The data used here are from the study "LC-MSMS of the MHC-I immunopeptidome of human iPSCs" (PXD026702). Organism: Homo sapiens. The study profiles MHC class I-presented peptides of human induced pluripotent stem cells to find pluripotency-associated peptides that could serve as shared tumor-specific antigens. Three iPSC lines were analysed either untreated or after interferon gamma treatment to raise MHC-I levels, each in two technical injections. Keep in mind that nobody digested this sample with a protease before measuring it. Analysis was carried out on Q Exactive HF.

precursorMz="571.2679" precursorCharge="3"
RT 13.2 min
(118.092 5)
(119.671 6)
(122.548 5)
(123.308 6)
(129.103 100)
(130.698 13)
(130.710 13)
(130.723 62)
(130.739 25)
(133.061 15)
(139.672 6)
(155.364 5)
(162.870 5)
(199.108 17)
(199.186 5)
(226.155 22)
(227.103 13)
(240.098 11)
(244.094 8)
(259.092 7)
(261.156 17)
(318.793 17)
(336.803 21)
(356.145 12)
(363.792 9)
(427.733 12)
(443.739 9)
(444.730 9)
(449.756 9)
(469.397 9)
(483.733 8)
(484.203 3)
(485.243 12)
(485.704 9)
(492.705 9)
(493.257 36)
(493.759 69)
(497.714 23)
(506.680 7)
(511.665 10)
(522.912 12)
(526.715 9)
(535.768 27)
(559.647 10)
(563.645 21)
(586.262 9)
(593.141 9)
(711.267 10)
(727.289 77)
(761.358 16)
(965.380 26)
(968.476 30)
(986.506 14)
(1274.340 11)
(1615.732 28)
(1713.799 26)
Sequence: PEEQQDPKQENGAKN
Assignment confidence: confident
PTMs: none
Chemical formula: C69H110N22O29
Calculated monoisotopic mass: 1710.7809 Da
Bond coverage: 7 of 14
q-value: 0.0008
Organism: Homo sapiens
Observed mass: 1710.782 Da
Fragment assignments:
133.061  y1
199.108  a2
227.103  b2
261.156  y2
356.145  b3
444.730  y8^2+
484.203  b4
493.257  y9^2+
727.289  b6
968.476  y9-NH3